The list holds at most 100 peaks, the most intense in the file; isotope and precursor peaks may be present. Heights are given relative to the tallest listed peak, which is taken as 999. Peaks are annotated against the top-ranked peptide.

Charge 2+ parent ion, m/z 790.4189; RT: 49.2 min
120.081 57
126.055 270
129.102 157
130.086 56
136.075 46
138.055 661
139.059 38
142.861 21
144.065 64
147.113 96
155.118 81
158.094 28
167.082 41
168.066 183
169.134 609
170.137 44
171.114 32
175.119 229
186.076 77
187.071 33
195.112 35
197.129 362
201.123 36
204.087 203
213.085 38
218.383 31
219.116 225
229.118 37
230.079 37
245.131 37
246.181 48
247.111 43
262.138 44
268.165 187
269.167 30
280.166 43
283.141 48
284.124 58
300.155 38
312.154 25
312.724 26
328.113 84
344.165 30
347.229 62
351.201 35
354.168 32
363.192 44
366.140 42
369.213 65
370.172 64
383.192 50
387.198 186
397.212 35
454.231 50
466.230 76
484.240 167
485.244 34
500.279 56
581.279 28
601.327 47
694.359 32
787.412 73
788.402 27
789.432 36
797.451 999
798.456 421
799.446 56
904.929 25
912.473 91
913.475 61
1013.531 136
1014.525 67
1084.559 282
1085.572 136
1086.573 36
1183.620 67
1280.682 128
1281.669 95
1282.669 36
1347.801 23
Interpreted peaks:
158.094  y1-NH3+
175.119  y1+
187.071  b2+
268.165  int. PVA
269.167  int. PVA isotope
300.155  b3+
312.154  int. DPV
369.213  a4+
370.172  y3-NH3+
387.198  y3+
397.212  b4+
484.240  int. PVATD
485.244  int. PVATD isotope
500.279  y4+
601.327  y5+
797.451  y7+
798.456  y7+ isotope
912.473  y8+
913.475  y8+ isotope
1013.531  y9+
1014.525  y9+ isotope
1084.559  y10+
1085.572  y10+ isotope
1086.573  y10+ 2nd isotope
1183.620  y11+
1280.682  y12+
Candidate: ADIPVATDPVTLPDR, probability 99%
PTMs: none; Elemental formula: C69H114N18O24; Precursor mass error: -1.3 ppm; Backbone bonds with an ion: 11 of 14; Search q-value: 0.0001; Precursor neutral mass: 1578.823 Da; Specificity: one end was not made by the enzyme

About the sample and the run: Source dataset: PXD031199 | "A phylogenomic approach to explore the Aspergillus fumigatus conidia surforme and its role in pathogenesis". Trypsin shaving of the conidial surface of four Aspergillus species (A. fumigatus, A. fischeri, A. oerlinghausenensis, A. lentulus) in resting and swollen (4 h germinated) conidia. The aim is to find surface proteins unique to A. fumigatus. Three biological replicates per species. For digestion, trypsin was used. Data were collected on Q Exactive HF.